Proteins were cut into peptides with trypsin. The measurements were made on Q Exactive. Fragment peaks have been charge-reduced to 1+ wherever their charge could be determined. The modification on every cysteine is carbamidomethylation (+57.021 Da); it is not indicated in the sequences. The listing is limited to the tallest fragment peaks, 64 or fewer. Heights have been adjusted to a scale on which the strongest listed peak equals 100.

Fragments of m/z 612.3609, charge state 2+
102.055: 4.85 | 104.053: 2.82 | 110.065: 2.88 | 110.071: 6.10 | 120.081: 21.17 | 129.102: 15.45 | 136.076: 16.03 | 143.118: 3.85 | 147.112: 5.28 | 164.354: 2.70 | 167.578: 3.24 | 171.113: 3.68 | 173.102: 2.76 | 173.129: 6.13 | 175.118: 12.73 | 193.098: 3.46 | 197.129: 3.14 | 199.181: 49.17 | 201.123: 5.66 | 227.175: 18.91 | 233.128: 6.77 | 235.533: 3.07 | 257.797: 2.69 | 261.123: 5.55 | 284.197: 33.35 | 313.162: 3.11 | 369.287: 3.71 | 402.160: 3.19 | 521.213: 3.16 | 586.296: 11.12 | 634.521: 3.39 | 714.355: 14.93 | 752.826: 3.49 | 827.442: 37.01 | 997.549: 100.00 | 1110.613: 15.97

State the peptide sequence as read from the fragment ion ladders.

The precursor ion at m/z 612.3609 carries charge 2+, so its neutral mass is 1222.707 Da.

For the y series, read from the C-terminus and start from water plus a proton (19.018):
y1 175.118: +156.100 = R
y? 586.296: +411.178 = an open gap
y? 714.355: +128.059 = Q
y? 827.442: +113.087 = L/I
y? 997.549: +170.107 = a gap consistent with A + V, or G + L/I
From the end of the y ladder to the whole peptide (MH+): 226.17 = a gap consistent with L/I + L/I

b series, N-terminal end first, starting from the mass of a proton (1.007):
b2 227.175: +226.168 = a gap consistent with L/I + L/I
b3 284.197: +57.022 = G

From b 284.197, y 827.442 and the neutral mass: 113.08 = L/I

Putting the steps together: <gap 226.168>GLLQ<gap 411.178>R. This is not a full sequence. L stands for leucine or isoleucine, which have the same mass.

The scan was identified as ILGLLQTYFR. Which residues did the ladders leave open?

IL accounts for the 226.168 gap (calc. 226.168).
TYF accounts for the 411.178 gap (calc. 411.179).
Whole peptide: calculated 1222.707 Da, measured 1222.707.

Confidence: very strong, 99%
Assignments:
120.081  imm(F)
136.076  imm(Y)
143.118  LG-CO internal
171.113  LG internal
175.118  y1
199.181  a2
227.175  b2
284.197  b3
586.296  y4
714.355  y5
827.442  y6
997.549  y8